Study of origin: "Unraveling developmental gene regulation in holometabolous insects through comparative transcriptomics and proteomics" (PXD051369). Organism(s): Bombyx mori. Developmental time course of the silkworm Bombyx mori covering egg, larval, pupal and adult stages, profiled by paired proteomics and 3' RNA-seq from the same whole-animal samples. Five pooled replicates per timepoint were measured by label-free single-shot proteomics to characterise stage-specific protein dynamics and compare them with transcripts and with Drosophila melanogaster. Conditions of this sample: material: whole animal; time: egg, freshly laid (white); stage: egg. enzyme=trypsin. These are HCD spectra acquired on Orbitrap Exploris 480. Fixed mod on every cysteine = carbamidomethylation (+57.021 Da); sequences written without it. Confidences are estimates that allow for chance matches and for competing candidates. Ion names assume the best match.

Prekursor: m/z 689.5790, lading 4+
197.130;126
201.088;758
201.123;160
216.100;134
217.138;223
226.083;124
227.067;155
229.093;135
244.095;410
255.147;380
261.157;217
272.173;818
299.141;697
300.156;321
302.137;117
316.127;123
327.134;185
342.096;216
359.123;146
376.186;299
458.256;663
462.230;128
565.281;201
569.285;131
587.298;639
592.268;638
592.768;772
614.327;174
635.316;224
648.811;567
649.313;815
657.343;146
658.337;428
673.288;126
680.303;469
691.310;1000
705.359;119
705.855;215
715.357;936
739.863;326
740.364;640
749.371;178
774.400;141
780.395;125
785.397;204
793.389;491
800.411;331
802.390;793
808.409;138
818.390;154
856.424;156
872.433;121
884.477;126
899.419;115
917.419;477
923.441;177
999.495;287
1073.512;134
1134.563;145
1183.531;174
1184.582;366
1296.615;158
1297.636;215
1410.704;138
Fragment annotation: y6 (715.36), y2 (272.17), b11++ isotope (649.31), y7 (802.39), b10++ isotope (592.77), b2 (201.09), y3 (458.26), y4 (587.30), b10++ (592.27), b11++ (648.81), y8 (917.42), y5 (658.34), int(DQ) (244.10), y2-NH3 (255.15), b13-H2O++ (739.86), b3 (300.16), b8 (923.44), b10 (1183.53), int(IS) (201.12), b11 (1296.62), int(DQD) (359.12), int(SGA) (216.10), y4-H2O (569.29), b8++ (462.23), b12++ (705.36), int(SVD) (302.14)
Top hit: AEVYSHVHMELISVDQDSGAEWPR
Confidence: 0.99
Modified residues: none | Theoretical neutral mass: 2754.2708 Da | Bond coverage: 13 of 23 | Neutral mass: 2754.287 Da | Order not fixed by the main ion series: A1-E2, Y4-H8, M9-E10, S13-Q16, P23-R24